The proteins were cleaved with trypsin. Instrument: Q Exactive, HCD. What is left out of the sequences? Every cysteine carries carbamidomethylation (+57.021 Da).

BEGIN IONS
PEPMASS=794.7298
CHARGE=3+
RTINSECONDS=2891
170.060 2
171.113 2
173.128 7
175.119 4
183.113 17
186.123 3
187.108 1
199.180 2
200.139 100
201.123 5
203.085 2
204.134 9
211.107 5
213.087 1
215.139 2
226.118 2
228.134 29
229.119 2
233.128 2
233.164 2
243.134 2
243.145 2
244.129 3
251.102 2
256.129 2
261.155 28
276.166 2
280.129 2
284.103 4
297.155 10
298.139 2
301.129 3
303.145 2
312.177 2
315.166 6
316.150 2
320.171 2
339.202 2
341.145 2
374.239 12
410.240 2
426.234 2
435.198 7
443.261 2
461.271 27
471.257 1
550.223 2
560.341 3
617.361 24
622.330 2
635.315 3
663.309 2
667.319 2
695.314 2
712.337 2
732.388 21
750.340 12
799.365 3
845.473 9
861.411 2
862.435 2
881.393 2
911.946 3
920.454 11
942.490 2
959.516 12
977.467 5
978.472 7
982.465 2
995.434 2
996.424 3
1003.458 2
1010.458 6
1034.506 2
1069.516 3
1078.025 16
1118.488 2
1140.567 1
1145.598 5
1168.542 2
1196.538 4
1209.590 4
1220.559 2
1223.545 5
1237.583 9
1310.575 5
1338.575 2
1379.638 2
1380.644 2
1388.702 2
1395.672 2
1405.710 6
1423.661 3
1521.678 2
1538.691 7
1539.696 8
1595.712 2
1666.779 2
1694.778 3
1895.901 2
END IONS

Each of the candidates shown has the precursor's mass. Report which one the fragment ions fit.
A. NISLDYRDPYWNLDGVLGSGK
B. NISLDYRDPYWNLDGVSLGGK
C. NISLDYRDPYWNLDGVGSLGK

B, i.e. NISLDYRDPYWNLDGVSLGGK.

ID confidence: confident, 99%
Annotated peaks:
  171.11 internal-LG
  173.13 internal-IS-CO
  183.11 internal-IS-H2O
  186.12 y(2)-H2O
  187.11 y(2)-NH3
  200.14 a(2)
  201.12 internal-IS
  204.13 y(2)
  211.11 b(2)-NH3
  213.09 internal-DP
  228.13 b(2)
  229.12 internal-LD
  243.15 y(3)-H2O
  244.13 y(3)-NH3
  261.16 y(3)
  297.16 b(3)-H2O
  298.14 b(3)-NH3
  301.13 internal-WN
  315.17 b(3)
  316.15 internal-SLD
  320.17 internal-YR
  374.24 y(4)
  410.24 b(4)-H2O
  435.20 internal-DYR
  443.26 y(5)-H2O
  461.27 y(5)
  471.26 y(10)-H2O++
  550.22 internal-DYRD
  560.34 y(6)
  617.36 y(7)
  712.34 b(11)++
  732.39 y(8)
  845.47 y(9)
  862.44 b(7)
  911.95 y(16)-NH3++
  920.45 y(16)++
  942.49 y(10)-NH3
  959.52 y(10)
  977.47 b(8)
  1034.51 y(18)++
  1069.52 y(19)-NH3++
  1078.03 y(19)++
  1145.60 y(11)
  1209.59 a(10)
  1220.56 b(10)-NH3
  1237.58 b(10)
  1395.67 a(11)
  1405.71 y(13)
  1423.66 b(11)